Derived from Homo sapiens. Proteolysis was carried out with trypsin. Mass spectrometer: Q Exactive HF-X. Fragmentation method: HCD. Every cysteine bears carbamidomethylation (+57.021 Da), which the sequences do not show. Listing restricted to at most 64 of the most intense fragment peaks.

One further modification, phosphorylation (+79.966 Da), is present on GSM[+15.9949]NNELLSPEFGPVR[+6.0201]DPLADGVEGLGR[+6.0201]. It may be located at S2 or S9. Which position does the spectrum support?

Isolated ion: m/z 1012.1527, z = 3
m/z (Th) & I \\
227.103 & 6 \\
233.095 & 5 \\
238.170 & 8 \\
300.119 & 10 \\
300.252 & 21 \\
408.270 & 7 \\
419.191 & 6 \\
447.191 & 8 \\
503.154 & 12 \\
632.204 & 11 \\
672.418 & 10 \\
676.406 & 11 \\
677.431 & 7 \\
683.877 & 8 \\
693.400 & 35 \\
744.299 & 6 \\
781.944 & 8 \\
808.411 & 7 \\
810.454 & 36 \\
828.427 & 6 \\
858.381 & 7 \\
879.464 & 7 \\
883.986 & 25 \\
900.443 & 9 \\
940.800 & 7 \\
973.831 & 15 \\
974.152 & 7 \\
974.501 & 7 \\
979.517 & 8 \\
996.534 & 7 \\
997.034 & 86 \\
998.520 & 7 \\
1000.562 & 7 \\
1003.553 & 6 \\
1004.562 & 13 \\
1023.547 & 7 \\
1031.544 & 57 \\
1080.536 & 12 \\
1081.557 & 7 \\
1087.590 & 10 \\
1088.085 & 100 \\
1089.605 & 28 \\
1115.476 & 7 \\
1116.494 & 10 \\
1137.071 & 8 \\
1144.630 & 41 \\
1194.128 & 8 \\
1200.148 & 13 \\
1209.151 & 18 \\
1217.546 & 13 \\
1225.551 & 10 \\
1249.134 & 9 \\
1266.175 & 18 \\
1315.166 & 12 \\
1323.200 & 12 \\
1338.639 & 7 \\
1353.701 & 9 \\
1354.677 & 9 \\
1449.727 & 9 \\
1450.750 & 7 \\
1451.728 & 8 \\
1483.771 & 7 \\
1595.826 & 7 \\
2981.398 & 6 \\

ion(s): y20(2+) at 1080.536, y21(2+) at 1137.071 and y24(2+) at 1315.166 | fits: S9 | does not fit: S2. It is on S9, making the peptide GSM[+15.9949]NNELLS[+79.9663]PEFGPVR[+6.0201]DPLADGVEGLGR[+6.0201].

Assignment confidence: 0.99
Explained peaks: y21-98(2+) (1088.085) | y19(2+) (997.034) | y20-98(2+) (1031.544) | y22-98(2+) (1144.630) | y16(2+) (810.454) | y7 (693.400) | y11 (1089.605) | y17(2+) (883.986) | y24-98(2+) (1266.175) | y23-98(2+) (1209.151) | b5-17 (503.154) | y25-98(2+) (1323.200) | y24(2+) (1315.166) | y20(2+) (1080.536) | b6-17 (632.204) | y23-18(2+) (1249.134) | y13(2+) (683.877) | y15(2+) (781.944) | y21(2+) (1137.071) | y4 (408.270) | b8-17 (858.381) | y9 (879.464) | y8 (808.411) | internal PE (227.103) | b7-18 (744.299)